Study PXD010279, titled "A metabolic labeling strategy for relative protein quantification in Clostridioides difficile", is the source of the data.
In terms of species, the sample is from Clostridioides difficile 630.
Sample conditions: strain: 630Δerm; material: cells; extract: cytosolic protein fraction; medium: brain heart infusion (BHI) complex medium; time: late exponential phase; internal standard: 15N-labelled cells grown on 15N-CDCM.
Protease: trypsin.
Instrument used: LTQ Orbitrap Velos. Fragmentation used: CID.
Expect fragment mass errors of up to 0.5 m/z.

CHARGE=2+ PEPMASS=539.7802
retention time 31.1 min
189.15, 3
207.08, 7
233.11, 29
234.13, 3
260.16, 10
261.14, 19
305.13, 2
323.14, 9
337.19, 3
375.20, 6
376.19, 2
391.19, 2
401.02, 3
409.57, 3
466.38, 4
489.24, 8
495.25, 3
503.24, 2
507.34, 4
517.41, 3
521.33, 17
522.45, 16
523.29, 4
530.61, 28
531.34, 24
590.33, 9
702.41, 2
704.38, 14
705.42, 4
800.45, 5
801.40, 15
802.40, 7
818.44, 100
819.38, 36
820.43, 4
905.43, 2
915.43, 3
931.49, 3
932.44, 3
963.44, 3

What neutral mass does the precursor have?
Result 1077.546 Da; calc: (m/z − 1.00728) × 2.

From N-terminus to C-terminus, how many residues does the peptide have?
Peptide length = 9 residues.

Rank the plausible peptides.
#1 FINNTNDLK	very strong

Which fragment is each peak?
818.44: y7 | 233.11: a2 | 530.61: parent-H2O(2+) | 261.14: b2 | 801.40: b7-H2O or y7-NH3 | 704.38: y6 or b6 | 260.16: y2 | 590.33: y5 or b5 | 489.24: y4 or b4 | 800.45: y7-H2O | 466.38: y8(2+) | 931.49: y8 | 915.43: b8-NH3 | 932.44: b8

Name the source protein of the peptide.
Glycoside hydrolase 123 catalytic domain-containing protein (CD630_25470, Q182N4), residues 321 to 329.

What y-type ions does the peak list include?
y2, y7 and y8.